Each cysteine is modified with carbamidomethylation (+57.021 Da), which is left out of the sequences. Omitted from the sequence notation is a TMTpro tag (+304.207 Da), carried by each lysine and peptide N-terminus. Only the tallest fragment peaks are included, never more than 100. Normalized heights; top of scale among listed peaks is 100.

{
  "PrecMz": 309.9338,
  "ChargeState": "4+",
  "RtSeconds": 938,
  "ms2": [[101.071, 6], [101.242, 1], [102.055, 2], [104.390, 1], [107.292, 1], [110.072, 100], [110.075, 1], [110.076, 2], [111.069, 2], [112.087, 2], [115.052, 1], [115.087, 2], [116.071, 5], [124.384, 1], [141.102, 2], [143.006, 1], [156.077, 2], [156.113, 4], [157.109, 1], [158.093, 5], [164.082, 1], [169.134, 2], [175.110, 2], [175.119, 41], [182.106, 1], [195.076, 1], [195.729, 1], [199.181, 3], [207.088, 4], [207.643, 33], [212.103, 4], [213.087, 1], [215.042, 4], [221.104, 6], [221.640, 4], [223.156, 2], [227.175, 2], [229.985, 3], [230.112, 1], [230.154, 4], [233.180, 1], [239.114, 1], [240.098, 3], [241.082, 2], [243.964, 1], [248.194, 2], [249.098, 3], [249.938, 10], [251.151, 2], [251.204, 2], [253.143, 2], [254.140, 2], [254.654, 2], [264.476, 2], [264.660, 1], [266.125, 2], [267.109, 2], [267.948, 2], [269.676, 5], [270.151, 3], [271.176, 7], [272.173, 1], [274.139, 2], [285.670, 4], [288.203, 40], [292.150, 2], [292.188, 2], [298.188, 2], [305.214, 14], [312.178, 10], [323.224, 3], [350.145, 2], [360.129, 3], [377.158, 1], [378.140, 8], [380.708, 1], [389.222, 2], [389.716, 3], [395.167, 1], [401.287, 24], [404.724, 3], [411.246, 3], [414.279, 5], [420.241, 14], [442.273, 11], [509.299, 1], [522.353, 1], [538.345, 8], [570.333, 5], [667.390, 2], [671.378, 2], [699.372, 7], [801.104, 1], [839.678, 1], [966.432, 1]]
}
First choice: HQEHILR
Certainty: near certain, 99%
PTMs: only the fixed ones; Elemental formula: C48[13C]7H90N16[15N]2O14; Matched intensity: 62%; Backbone bonds with an ion: 6 of 6
Ion assignments: imm(H) at 110.072; y1 at 175.119; y2 at 288.203; y3 at 401.287; whole tag at 305.214; b1 at 442.273; y4 at 538.345; b3 at 699.372; y2-NH3 at 271.176; imm(Q) at 101.071; a1 at 414.279; y1-NH3 at 158.093; y4++ at 269.676; b2 at 570.333; b1++ at 221.640; b2++ at 285.670; int EH-H2O at 249.098; y6-NH3++ at 389.716; int IL-CO at 199.181; int HI-CO at 223.156; y6-H2O++ at 389.222; y5 at 667.390; int EH at 267.109; imm(R-NH3) at 112.087; int HI at 251.151; imm(E) at 102.055; int IL at 227.175; a3 at 671.378; int QEH at 395.167; y1-H2O at 157.109; int QEH-H2O at 377.158; int EH-CO at 239.114

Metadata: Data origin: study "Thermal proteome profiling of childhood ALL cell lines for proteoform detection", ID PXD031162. The sample was obtained from Homo sapiens. The proteins underwent trypsin digestion. Fragmentation was carried out by HCD, with Q Exactive HF as the instrument.